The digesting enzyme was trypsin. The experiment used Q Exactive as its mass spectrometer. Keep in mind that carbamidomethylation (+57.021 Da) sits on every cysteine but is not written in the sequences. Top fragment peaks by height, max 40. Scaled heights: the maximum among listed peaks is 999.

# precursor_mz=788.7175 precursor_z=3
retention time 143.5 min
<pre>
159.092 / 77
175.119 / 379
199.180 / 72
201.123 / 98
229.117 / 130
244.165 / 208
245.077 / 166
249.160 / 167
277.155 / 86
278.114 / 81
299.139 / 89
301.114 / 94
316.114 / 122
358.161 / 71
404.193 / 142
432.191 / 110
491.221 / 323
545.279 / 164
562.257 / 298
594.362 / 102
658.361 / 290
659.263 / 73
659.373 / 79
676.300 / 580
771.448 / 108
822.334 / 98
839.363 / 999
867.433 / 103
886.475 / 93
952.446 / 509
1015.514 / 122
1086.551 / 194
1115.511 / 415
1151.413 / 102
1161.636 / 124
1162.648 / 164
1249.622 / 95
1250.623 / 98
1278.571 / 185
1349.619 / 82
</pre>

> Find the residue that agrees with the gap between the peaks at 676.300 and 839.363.
Here the gap is 163.063, a match for tyrosine (Y) with its residue mass of 163.063.

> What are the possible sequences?
AM[+15.9949]GGVLLIDEAYYLYNASNDR
How sure: almost certain
Could also be: none close

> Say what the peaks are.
{"y1": 175.119, "int(ID-CO)": 201.123, "int(ID)": 229.117, "int(DE)": 245.077, "int(YL-CO)": 249.160, "int(YL)": 277.155, "int(YN)": 278.114, "int(DEA)": 316.114, "int(IDE)": 358.161, "y3": 404.193, "b5": 432.191, "y4": 491.221, "b6": 545.279, "y5": 562.257, "b7-CH4SO": 594.362, "b7": 658.361, "y6": 676.300, "b8": 771.448, "y7-NH3": 822.334, "y7": 839.363, "b9": 886.475, "y8": 952.446, "b10": 1015.514, "b11": 1086.551, "y9": 1115.511, "b12": 1249.622, "b12 isotope": 1250.623, "y10": 1278.571, "y11": 1349.619}